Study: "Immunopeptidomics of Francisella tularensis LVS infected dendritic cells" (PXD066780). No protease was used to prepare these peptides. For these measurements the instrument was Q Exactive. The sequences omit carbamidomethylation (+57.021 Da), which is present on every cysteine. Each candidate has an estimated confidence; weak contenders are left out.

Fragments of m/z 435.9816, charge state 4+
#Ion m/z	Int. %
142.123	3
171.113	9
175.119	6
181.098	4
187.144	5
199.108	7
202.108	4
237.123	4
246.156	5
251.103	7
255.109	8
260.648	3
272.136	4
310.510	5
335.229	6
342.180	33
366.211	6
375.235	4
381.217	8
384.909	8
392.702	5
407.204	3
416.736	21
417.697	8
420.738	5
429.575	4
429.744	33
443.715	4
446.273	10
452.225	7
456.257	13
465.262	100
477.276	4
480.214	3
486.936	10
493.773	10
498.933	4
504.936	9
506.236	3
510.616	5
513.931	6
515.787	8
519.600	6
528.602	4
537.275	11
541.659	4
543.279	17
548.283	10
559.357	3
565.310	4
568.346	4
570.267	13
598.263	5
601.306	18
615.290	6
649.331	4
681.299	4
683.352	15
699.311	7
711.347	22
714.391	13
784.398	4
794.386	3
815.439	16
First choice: LDRYYTPTISRERA (confident, 99%)
Modifications: none
Formula: C76H121N23O24
Calculated mass: 1739.8955 Da
Intensity explained: 51%
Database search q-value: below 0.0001
From protein: Proteasome subunit beta type-2 (Psmb2, Q9R1P3)
Protein's organism: Mus musculus
Measured neutral mass: 1739.897 Da
Residues whose order the peaks leave open: R3-Y4, I9-E12, R13-A14
Explained peaks:
internal-TP-CO: 171.11
internal-TP-H2O: 181.10
internal-TP: 199.11
y2: 246.16
internal-DR: 272.14
y8³⁺: 310.51
y6²⁺: 366.21
y7²⁺: 416.74
y8-H2O²⁺: 456.26
y8²⁺: 465.26
y12³⁺: 504.94
y9²⁺: 515.79
y13³⁺: 543.28
b4: 548.28
internal-DRYY: 598.26
y5-NH3: 601.31
a5: 683.35
b5: 711.35
y6-NH3: 714.39
b6-H2O: 794.39
y7-NH3: 815.44